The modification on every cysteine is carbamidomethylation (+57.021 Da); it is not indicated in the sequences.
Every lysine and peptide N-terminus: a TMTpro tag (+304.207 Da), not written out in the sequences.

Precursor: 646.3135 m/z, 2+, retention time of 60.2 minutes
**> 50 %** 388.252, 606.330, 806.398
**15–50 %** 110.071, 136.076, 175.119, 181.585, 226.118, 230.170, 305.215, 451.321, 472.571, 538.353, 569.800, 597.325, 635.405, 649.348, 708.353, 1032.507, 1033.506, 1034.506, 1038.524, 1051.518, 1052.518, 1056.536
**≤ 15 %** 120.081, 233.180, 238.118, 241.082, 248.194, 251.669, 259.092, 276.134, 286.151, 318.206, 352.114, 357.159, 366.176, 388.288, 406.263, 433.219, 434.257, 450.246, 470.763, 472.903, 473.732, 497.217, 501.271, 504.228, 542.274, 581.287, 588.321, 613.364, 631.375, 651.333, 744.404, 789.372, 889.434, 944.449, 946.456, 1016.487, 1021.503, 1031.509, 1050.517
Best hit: T[Phospho]PQMFQR - 99%
PTMs: phosphorylation on T1
Theoretical neutral mass: 1290.6116 Da
Share of listed intensity explained: 25%
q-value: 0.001
Source protein: Inner membrane complex protein 1g, putative (PF3D7_0525800, Q8I3K7)
Position in protein: 287-293
Residues the ladder does not order: P2-Q3, F5-Q6
What each peak is: 175.119: y1 | 450.246: y3 | 581.287: y4 | 806.398: y6 | 286.151: y2-17 | 433.219: y3-17 | 789.372: y6-17 | 613.364: b3-98 | 744.404: b4-98 | 597.325: precursor-98(2+) | 357.159: PQM internal | 504.228: PQMF internal | 120.081: F immonium | 305.215: cleaved tag

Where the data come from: Sample organism: Plasmodium falciparum 3D7. Conditions of this sample: strain: 3D7; material: schizonts; treatment: compound 2 for 2 h then washout for 15 min; extract: phosphopeptides (SMOAC TiO2 and Fe-NTA), high pH reversed-phase fraction; tmt mix: PKG-GFP control, pkg T695A and pkg T695E lines (rapamycin treated), 3 biological x 2 technical replicates; fraction: 4. Enzymatic digestion was performed using trypsin. MS/MS on Orbitrap Eclipse, fragmentation by HCD.